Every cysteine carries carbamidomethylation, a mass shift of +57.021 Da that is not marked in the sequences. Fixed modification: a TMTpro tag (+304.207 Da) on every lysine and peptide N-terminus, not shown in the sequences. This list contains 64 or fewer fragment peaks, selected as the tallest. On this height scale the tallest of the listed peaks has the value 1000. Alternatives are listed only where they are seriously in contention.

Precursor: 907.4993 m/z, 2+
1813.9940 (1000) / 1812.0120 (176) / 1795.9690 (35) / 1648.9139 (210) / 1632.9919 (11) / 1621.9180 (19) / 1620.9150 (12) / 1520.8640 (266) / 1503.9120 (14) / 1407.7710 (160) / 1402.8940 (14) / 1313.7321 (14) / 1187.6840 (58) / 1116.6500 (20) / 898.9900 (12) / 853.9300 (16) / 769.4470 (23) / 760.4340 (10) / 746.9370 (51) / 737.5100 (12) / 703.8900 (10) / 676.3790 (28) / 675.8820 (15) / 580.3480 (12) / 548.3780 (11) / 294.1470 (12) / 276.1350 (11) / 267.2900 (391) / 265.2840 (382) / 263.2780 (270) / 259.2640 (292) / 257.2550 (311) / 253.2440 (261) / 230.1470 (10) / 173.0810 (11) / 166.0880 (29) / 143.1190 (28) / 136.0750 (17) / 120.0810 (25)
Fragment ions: y1 +F = 166.09, y2 +Q = 294.15, b1 +K = 737.51, b4 +YES = 1116.65, b5 +A = 1187.68, b6++ +Y = 675.88, b7 +G = 1407.77, b8 +I = 1520.86, b9 +Q = 1648.91, y2-H2O = 276.14, a9 = 1620.92, parent-NH3++ = 898.99, parent = 1813.99, immonium F = 120.08, immonium Y = 136.08, a9 isotope = 1621.92
Proposed peptide: KYESAYGIQF
P(correct): 99%
Calculated mass: 1812.9907 Da; Bond coverage: 7 of 9; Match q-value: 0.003; Taxon: Cricetulus griseus; Termini: one end was not made by the enzyme; Order taken from the database: Y2-S4

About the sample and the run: The sample derives from Cricetulus griseus. The study examines how S-sulfocysteine, a cysteine derivative used in feeds, is taken up and metabolized by antibody-producing CHO-K1 GS cells during a fed-batch process. Cells fed cysteine or S-sulfocysteine were sampled over culture days for metabolomics and TMT-based proteomics. These runs are high-pH fractions of one TMT-multiplexed day-10 proteome sample. Recorded for this sample: run type: fraction series; strain: CHO-K1 GS; material: cells; extract: tryptic peptides, high pH reversed-phase fraction; fraction: fraction 3. The peptides come from proteins digested with trypsin. Spectra from timsTOF Pro.